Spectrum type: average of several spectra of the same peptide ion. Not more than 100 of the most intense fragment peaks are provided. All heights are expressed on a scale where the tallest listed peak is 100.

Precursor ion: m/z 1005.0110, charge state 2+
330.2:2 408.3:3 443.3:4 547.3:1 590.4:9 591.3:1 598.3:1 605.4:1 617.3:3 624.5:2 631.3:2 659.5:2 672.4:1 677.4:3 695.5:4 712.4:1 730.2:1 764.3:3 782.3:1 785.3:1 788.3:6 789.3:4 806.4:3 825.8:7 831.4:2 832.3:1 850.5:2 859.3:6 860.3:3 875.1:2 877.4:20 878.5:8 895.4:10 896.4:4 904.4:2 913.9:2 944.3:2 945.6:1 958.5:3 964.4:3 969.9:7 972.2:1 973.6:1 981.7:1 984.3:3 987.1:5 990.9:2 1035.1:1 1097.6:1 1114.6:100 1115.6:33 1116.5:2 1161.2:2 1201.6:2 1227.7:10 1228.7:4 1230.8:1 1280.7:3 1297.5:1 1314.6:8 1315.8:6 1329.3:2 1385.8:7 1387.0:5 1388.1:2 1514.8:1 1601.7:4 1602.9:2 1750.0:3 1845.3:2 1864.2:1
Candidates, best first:
1) M[Oxidation]LFSEASIPIDELTDALK (0.99)
Chemical formula: C89H145N19O31S; Calculated monoisotopic mass: 2008.0075 Da; Explained intensity: 65%; Bonds covered: 7 of 17; Protein's organism: Schizosaccharomyces pombe; Residues whose order the peaks leave open: M1-L2, S4-E5, P9-A16, L17-K18
Fragment matches: 1114.6 is y10; 1115.6 is y10 M+1; 877.4 is b8-H2O; 1227.7 is y11; 895.4 is b8; 1314.6 is y12; 878.5 is b8-H2O M+1; 1385.8 is y13; 1387.0 is y13 M+1; 1228.7 is y11 M+1; 896.4 is b8 M+1; 1601.7 is y15; 695.5 is b6; 408.3 is b3; 964.4 is a9; 677.4 is b6-H2O; 764.3 is b7-H2O; 1750.0 is b16; 875.1 is y16++; 624.5 is b5

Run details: Source organism: Schizosaccharomyces pombe. Fragmentation method: CID. The fragment scans are low resolution (about ±0.5 m/z).